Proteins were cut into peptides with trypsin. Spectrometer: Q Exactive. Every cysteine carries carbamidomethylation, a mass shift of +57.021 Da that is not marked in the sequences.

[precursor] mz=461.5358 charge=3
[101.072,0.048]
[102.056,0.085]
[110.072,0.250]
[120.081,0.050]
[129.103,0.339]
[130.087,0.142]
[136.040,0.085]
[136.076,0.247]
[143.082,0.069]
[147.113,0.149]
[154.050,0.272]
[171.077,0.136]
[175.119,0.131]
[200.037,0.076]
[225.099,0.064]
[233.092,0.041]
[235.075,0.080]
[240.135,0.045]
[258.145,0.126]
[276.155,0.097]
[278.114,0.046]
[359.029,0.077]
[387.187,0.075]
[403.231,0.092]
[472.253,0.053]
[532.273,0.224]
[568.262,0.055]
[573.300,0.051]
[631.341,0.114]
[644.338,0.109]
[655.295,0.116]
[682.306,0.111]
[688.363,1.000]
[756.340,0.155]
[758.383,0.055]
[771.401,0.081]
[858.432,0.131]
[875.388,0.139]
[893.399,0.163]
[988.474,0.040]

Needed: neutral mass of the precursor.
1381.586 Da; that is (m/z − 1.00728) times 3.

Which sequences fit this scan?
{"M(+15.99)NDIHTSYEEK": 0.99}

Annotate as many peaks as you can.
y1 at 147.11; y2 at 276.16; y4 at 568.26; y5 at 655.30; y6 at 756.34; y7 at 893.40; y1-H2O at 129.10; y1-NH3 at 130.09; y2-H2O at 258.15; y3-H2O at 387.19; y7-H2O at 875.39; y8-H2O at 988.47; E immonium at 102.06; H immonium at 110.07; Y immonium at 136.08
Another precursor seems to contribute: YNATEAPR [z=2] - y1 at 175.12; b2 at 278.11; y4 at 472.25; y5 at 573.30; y6 at 644.34; y7 at 758.38